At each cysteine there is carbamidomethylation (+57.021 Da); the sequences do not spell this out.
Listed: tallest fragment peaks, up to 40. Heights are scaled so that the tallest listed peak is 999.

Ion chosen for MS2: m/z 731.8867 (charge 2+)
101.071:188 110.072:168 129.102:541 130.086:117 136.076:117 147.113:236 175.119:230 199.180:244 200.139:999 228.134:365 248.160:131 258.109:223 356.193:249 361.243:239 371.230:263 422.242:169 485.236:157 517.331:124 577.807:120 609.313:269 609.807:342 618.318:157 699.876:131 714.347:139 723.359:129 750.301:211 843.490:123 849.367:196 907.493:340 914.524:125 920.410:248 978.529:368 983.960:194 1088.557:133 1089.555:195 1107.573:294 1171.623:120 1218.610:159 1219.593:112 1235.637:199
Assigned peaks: y1 147.113, y3 422.242, y8 907.493, y9 978.529, y10 1107.573, y11 1235.637, y11²⁺ 618.318, b2 228.134, b3 356.193, b4 485.236, b7 714.347, y1-H2O 129.102, y1-NH3 130.086, y8-CH4SO 843.490, y10-H2O 1089.555, y11-NH3 1218.610, y11-H2O²⁺ 609.313, y11-NH3²⁺ 609.807, a2 200.139, int. QE 258.109, imm Q 101.071
Possible sequences: {"NIQEAGTDVIM[+15.9949]KK": "highly likely, 90%"}
Mods: oxidation on M11
Error: +6.2 ppm
Backbone bonds with an ion: 7 of 12
Measured neutral mass: 1461.759 Da

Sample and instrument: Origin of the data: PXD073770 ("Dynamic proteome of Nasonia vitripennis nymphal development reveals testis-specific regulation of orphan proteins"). The biological material was derived from Nasonia vitripennis. Proteolysis was carried out with trypsin. The mass spectrometer used for acquisition was Q Exactive HF.